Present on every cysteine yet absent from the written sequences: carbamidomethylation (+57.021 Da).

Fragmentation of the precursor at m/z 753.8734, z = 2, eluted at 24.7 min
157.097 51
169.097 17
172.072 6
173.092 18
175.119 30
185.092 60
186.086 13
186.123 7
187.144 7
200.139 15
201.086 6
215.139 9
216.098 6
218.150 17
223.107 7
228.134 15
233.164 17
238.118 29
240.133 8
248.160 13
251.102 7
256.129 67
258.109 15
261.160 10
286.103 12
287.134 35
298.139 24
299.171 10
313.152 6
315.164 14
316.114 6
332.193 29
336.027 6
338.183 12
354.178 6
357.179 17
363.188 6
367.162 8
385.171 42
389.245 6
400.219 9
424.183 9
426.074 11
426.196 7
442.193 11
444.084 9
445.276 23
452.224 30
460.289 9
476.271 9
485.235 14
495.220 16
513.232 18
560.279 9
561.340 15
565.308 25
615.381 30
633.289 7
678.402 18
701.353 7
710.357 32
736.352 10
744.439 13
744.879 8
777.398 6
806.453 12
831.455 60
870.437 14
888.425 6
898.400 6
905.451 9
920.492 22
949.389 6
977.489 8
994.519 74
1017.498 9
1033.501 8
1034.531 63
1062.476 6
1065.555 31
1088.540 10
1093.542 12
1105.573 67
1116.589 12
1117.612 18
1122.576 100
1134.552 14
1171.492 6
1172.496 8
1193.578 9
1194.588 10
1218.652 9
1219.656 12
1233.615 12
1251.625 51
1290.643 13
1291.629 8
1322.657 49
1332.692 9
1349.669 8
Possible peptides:
- SPAEGAYSEGLLNAK, probability 0.99
Formula: C65H103N17O24
Error: -2.6 ppm
Share of listed intensity explained: 57%
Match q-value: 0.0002
Fragment matches:
- a2+, 157.097
- PA internal, 169.097
- AE-CO internal, 173.092
- b2+, 185.092
- NA internal, 186.086
- y2-H2O+, 200.139
- AE internal, 201.086
- y2+, 218.150
- YS-CO internal, 223.107
- a3+, 228.134
- b3-H2O+, 238.118
- YS internal, 251.102
- b3+, 256.129
- AEG internal, 258.109
- PAE internal, 298.139
- LNA internal, 299.171
- y3-NH3+, 315.164
- y3+, 332.193
- a4+, 357.179
- b4-H2O+, 367.162
- b4+, 385.171
- b5-H2O+, 424.183
- PAEGA internal, 426.196
- b5+, 442.193
- y4+, 445.276
- a6+, 485.235
- b6-H2O+, 495.220
- b6+, 513.232
- y6+, 615.381
- y14-H2O++, 701.353
- y14++, 710.357
- y8+, 831.455
- b10+, 949.389
- y9-NH3+, 977.489
- y9+, 994.519
- b11+, 1062.476
- y10+, 1065.555
- y11+, 1122.576
- y12-H2O+, 1233.615
- y12+, 1251.625
- y13+, 1322.657

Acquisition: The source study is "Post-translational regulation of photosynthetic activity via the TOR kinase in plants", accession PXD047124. The sample was obtained from Nicotiana benthamiana. enzyme=trypsin. Fragment spectra were generated by HCD and measured on Q Exactive.